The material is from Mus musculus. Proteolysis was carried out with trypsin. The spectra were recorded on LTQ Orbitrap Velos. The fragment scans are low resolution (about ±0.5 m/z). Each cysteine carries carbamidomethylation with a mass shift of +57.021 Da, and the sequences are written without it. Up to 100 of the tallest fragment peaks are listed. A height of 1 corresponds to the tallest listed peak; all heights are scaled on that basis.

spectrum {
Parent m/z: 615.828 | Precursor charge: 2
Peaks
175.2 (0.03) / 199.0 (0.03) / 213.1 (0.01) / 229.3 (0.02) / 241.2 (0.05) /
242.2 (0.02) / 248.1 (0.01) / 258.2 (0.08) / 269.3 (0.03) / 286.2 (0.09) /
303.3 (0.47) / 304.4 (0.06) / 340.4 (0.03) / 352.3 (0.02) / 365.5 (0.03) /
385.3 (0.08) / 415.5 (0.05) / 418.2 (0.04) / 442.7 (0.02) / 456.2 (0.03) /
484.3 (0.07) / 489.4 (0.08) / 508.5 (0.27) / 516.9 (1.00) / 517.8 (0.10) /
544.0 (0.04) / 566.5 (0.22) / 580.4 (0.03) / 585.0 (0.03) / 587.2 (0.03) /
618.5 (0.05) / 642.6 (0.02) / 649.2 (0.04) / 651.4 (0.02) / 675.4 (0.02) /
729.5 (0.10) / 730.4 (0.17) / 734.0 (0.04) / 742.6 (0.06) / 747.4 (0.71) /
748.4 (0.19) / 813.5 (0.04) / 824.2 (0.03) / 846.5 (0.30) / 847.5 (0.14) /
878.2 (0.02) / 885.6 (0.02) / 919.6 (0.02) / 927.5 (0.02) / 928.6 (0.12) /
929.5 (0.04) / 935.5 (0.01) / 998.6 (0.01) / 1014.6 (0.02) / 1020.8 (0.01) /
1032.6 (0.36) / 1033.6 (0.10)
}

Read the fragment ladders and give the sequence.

The neutral mass calculated from the precursor m/z 615.828 and charge 2+ is 1229.641 Da.

y series, C-terminal residue first, counted from water plus a proton (19.018):
y1 175.2: +156.2 = R
y2 303.3: +128.1 = K/Q
y3 418.2: +114.9 = D
y4 489.4: +71.2 = A
y5 618.5: +129.1 = E
y6 747.4: +128.9 = E
y7 846.5: +99.1 = V
y8 1032.6: +186.1 = W
What remains between the final y ion and the whole peptide (MH+)? 198.0 = a gap that fits P + T, or V + V (order open)

The b series goes from the N-terminus, and its starting value is a proton (1.007):
b? 385.3: +384.3 = a stretch that the mass alone does not identify
b? 484.3: +99.0 = V
b? 742.6: +258.3 = a gap consistent with E + E
b? 813.5: +70.9 = A
b? 928.6: +115.1 = D
Step from the last b ion to MH+ less water: 284.0 = a gap that fits F + H, or H + M(+15.99), or K/Q + R (order open)

Combined: [198.0 Da]WVEEAD(K/Q)R. These steps give only the mass of each gap.

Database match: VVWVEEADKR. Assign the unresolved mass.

198.0: VV, 198.137 by calculation
The peptide's calculated mass is 1229.640 Da.

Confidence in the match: high
Annotated peaks:
175.2  y_1
303.3  y_2
385.3  b_3
418.2  y_3
484.3  b_4
489.4  y_4
516.9  y_8(2+)
566.5  y_9(2+)
618.5  y_5
729.5  y_6-18
730.4  y_6-17
742.6  b_6
747.4  y_6
748.4  y_6 13C
813.5  b_7
846.5  y_7
847.5  y_7 13C
928.6  b_8
929.5  b_8 13C
1014.6  y_8-18
1032.6  y_8
1033.6  y_8 13C